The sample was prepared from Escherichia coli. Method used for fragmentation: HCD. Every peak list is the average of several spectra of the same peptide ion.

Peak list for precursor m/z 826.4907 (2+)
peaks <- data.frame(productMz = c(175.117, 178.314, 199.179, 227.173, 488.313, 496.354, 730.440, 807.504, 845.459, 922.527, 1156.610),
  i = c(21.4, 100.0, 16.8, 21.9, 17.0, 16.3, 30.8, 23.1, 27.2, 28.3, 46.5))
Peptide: ILLRPVDDLELTVR
Posterior probability: 90%
Theoretical neutral mass: 1650.9669 Da; Explained intensity: 71%; Bond coverage: 6 of 13; Species: Escherichia coli
Peak labels: y1 = 175.117; a2 = 199.179; b2 = 227.173; y4 = 488.313; b4 = 496.354; y6 = 730.440; b7 = 807.504; y7 = 845.459; b8 = 922.527; y10 = 1156.610